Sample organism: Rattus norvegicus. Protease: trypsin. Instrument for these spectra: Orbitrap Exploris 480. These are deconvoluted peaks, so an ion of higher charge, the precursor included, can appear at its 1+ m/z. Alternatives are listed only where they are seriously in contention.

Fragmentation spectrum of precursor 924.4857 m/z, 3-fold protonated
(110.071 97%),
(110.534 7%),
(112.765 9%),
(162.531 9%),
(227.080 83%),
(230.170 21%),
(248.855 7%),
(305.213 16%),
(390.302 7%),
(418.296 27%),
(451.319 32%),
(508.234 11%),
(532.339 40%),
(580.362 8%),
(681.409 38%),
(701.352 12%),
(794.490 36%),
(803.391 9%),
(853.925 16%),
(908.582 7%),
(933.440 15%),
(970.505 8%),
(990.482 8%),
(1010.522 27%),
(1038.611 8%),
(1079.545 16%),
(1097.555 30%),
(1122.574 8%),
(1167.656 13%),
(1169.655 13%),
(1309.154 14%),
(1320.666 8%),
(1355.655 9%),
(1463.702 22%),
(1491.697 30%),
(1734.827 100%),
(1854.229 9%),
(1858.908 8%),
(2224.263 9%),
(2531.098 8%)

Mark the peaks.
y1 +K[+304.2071] (451.32), y2 +E (580.36), y3 +T (681.41), y4 +L (794.49), y6 +MI (1038.61), y7 +E (1167.66), b1 +[+304.2071]-I (418.30), b2 +N (532.34), b6 (1010.52), b7 +S (1097.56), b10 +PC[+57.0215]H (1491.70), b7-H2O (1079.55), a1 (390.30), a10 (1463.70), internal-PC[+57.0215]HI (508.23), Imm-H (110.07), tag ion (305.21)

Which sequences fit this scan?
[+304.2071]-INPYMSSPC[+57.0215]HIEMILTEK[+304.2071] (0.99)

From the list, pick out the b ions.
b1, b2, b6, b7 and b10.

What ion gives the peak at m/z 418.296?
Identity of m/z 418.296: b1 - the first residue (I), charge 1+.

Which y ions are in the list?
y1, y2, y3, y4, y6 and y7.

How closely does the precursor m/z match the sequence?
From the calculated m/z, 924.4857, an error of 0.0 ppm follows.